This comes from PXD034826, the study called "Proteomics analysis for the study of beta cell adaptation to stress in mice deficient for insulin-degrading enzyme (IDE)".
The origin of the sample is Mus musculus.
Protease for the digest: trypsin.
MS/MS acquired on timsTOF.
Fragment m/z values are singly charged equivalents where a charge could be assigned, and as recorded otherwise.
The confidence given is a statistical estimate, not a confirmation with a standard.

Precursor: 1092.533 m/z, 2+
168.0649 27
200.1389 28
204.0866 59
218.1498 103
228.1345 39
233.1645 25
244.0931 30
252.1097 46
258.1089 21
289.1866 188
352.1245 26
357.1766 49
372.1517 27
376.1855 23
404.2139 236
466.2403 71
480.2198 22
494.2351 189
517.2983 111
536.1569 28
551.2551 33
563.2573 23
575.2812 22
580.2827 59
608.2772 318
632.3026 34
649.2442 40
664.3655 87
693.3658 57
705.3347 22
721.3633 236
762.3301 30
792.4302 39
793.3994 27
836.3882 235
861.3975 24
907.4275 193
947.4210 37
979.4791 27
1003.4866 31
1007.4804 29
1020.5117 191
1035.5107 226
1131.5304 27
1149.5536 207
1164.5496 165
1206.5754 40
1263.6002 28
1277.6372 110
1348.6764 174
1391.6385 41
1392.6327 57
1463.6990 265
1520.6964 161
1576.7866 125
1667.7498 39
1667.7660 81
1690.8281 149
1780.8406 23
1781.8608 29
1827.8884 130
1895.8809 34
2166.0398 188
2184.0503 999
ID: [+57.0215]-LGEHNIDALEGGEQFIDAAK (0.75)
Measured neutral mass: 2183.051 Da
Annotation: 218.1498: y2 | 289.1866: y3 | 404.2139: y4 | 517.2983: y5 | 664.3655: y6 | 792.4302: y7 | 1035.5107: y10 | 1164.5496: y11 | 1277.6372: y12 | 1348.6764: y13 | 1463.6990: y14 | 1576.7866: y15 | 1690.8281: y16 | 1827.8884: y17 | 1007.4804: y19(2+) | 228.1345: b2 | 357.1766: b3 | 494.2351: b4 | 608.2772: b5 | 721.3633: b6 | 836.3882: b7 | 907.4275: b8 | 1020.5117: b9 | 1149.5536: b10 | 575.2812: b10(2+) | 1206.5754: b11 | 1263.6002: b12 | 632.3026: b12(2+) | 1392.6327: b13 | 1520.6964: b14 | 1667.7660: b15 | 1780.8406: b16 | 1895.8809: b17 | 1003.4866: b9-NH3 | 200.1389: a2 | 466.2403: a4 | 580.2827: a5 | 693.3658: a6 | 2184.0503: precursor | 244.0931: int EGG | 252.1097: int HN | 258.1089: int EQ | 372.1517: int GGEQ | 376.1855: int FID | 480.2198: int HNID